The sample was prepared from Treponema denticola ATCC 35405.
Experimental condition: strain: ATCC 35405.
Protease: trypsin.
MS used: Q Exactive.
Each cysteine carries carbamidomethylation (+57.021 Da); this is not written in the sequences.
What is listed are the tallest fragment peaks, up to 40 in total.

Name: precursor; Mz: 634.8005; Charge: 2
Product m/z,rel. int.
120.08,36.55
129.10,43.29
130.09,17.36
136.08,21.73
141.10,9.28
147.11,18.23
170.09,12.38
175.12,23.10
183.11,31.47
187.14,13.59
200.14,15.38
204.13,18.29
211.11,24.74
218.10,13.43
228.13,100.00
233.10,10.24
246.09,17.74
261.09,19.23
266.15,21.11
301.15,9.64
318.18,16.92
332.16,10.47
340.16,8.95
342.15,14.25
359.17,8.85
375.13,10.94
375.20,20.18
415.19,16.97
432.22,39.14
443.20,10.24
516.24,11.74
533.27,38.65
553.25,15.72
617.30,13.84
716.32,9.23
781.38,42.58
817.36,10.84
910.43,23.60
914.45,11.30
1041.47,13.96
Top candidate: INMEFTTGGNGK
Match confidence: secure
Mods: none
Formula: C53H85N15O19S
Error: -0.2 ppm
Intensity explained: 73%
Residues whose order the peaks leave open: I1-N2, F5-T6
Fragment annotation: {"b2": 228.13, "y1-H2O": 129.10, "y8": 781.38, "y5": 432.22, "y6": 533.27, "imm F": 120.08, "b2-NH3": 211.11, "y9": 910.43, "y4": 375.20, "internal ME": 261.09, "y2": 204.13, "y1": 147.11, "internal NM": 246.09, "y1-NH3": 130.09, "y5-NH3": 415.19, "y3": 318.18, "a2": 200.14, "b3-NH3": 342.15, "y10": 1041.47, "internal NM-CO": 218.10, "y6-NH3": 516.24, "internal NME": 375.13, "internal ME-CO": 233.10, "y3-NH3": 301.15, "b3": 359.17}